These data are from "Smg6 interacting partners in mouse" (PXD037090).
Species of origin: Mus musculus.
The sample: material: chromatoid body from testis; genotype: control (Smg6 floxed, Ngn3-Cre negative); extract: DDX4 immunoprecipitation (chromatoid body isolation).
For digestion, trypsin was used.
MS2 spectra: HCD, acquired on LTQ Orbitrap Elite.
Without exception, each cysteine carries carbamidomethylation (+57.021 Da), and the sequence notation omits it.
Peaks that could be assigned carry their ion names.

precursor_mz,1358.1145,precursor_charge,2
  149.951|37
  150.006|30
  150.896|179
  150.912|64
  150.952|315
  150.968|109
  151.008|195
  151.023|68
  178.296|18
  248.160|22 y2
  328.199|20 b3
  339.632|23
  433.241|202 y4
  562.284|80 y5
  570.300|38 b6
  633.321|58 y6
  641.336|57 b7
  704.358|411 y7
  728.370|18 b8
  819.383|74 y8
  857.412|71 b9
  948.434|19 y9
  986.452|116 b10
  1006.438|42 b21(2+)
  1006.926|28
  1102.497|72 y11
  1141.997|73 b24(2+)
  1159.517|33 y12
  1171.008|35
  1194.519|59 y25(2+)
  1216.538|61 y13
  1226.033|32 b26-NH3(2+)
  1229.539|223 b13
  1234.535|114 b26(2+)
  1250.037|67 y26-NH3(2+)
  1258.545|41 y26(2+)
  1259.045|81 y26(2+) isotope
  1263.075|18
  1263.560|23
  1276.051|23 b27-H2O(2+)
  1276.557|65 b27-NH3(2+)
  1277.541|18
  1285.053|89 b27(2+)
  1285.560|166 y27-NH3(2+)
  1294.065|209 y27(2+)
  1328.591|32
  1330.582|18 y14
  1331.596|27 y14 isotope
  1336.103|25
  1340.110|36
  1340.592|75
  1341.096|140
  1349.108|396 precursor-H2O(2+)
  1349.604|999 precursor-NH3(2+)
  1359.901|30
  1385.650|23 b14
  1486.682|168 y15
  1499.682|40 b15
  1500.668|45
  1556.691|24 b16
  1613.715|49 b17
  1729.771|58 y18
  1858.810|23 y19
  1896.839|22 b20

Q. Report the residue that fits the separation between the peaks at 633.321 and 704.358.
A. The residue mass of alanine (A) is 71.037, which matches the gap of 71.037.

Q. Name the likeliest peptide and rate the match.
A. KAQGGQASEEGADRNGGPGEDAAEGQTK, 99%